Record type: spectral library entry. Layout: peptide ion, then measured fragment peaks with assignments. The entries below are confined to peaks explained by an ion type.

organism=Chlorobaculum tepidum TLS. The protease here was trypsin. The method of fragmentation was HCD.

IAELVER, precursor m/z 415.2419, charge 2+
185.128 ... 359 (b2), 185.165 ... 28 (int. LV-CO), 201.087 ... 108 (int. AE), 201.123 ... 24 (int. VE-CO), 213.159 ... 23 (int. LV),
215.139 ... 88 (int. EL-CO), 225.123 ... 22 (int. EL-H2O), 229.118 ... 61 (int. VE), 243.134 ... 87 (int. EL), 286.176 ... 21 (a3),
287.135 ... 110 (y2-NH3), 304.161 ... 102 (y2), 314.171 ... 150 (b3), 324.192 ... 35 (int. ELV-H2O), 342.203 ... 19 (int. ELV),
386.203 ... 64 (y3-NH3), 403.230 ... 217 (y3), 413.240 ... 24 (int. AELV), 499.286 ... 21 (y4-NH3), 516.314 ... 413 (y4),
627.345 ... 125 (y5-H2O), 645.356 ... 796 (y5), 698.382 ... 20 (y6-H2O), 699.369 ... 16 (y6-NH3), 716.394 ... 1000 (y6)
Probability: 98%

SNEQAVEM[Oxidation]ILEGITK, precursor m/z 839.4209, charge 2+
185.055 ... 338 (b2-NH3), 202.082 ... 1000 (b2), 244.092 ... 302 (int. NE), 248.161 ... 524 (y2), 277.085 ... 246 (int. EM[Oxidation]),
300.155 ... 342 (int. AVE), 314.099 ... 339 (b3-NH3), 331.126 ... 761 (b3), 390.172 ... 234 (int. EM[Oxidation]I), 418.265 ... 819 (y4),
459.183 ... 339 (b4), 530.220 ... 380 (b5), 547.309 ... 559 (y5), 660.393 ... 374 (y6), 920.510 ... 401 (y8),
985.555 ... 766 (y9-CH4SO), 1049.551 ... 445 (y9), 1084.623 ... 579 (y10-CH4SO), 1219.653 ... 355 (y11)
Probability: 99%

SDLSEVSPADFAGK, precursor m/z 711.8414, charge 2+
183.113 ... 68 (int. LS-H2O), 185.092 ... 98 (int. SP), 199.071 ... 86 (int. SE-H2O), 201.123 ... 192 (int. LS), 203.066 ... 313 (b2),
204.134 ... 182 (y2), 217.081 ... 143 (int. SE), 275.171 ... 170 (y3), 284.124 ... 213 (int. PAD), 288.156 ... 50 (a3),
298.140 ... 108 (b3-H2O), 312.155 ... 101 (int. LSE-H2O), 316.150 ... 288 (b3), 330.167 ... 72 (int. LSE), 371.157 ... 113 (int. SPAD),
385.172 ... 157 (b4-H2O), 403.183 ... 129 (b4), 422.240 ... 288 (y4), 431.193 ... 111 (int. PADF), 502.230 ... 118 (int. PADFA),
514.215 ... 95 (b5-H2O), 532.227 ... 71 (b5), 537.268 ... 169 (y5), 608.302 ... 75 (y6), 705.356 ... 797 (y7),
774.382 ... 65 (y8-H2O), 792.388 ... 1000 (y8), 891.456 ... 578 (y9), 1002.492 ... 76 (y10-H2O), 1020.500 ... 254 (y10),
1107.528 ... 391 (y11)
Probability: 99%